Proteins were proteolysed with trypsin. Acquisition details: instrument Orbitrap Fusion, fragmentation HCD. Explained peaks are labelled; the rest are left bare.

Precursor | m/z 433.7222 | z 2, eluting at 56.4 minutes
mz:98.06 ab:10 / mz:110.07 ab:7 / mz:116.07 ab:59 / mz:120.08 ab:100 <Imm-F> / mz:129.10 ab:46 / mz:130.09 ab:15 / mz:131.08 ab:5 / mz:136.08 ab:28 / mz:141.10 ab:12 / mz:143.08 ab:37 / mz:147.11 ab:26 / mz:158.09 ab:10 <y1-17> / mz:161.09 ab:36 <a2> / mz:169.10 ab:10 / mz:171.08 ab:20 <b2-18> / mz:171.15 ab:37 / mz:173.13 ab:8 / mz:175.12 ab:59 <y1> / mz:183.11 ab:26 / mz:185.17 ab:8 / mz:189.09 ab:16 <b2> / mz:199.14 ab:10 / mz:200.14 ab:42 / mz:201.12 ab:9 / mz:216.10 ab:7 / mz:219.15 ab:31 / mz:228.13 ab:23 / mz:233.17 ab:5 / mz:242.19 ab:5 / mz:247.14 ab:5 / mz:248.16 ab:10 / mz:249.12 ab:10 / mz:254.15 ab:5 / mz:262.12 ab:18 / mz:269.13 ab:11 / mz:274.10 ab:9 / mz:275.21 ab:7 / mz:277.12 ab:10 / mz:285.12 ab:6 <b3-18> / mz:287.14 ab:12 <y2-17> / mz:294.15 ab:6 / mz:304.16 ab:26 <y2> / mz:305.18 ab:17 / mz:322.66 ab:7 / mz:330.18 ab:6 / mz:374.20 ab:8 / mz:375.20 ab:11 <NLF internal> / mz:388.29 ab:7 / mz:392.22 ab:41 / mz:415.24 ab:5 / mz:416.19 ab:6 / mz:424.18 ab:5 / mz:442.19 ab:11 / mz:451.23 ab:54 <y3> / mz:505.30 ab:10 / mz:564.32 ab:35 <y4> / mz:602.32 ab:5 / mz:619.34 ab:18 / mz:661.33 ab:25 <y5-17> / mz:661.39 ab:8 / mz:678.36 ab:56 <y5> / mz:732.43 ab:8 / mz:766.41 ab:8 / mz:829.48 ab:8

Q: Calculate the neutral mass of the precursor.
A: The m/z less the proton mass (1.00728), all multiplied by 2, is 865.430 Da.

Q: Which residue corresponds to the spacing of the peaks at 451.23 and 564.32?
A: With a residue mass of 113.08, leucine or isoleucine (L/I) matches the gap of 113.09.

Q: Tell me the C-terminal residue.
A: That is arginine (R).

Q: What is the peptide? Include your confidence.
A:
  STNLFER, 99%
Another precursor seems to contribute: VFNISGTK, 2+, precursor 433.24. Ions: 147.11 -> y1 | 247.14 -> b2 | 248.16 -> y2 | 305.18 -> y3 | 392.22 -> y4 | 505.30 -> y5 | 619.34 -> y6 | 766.41 -> y7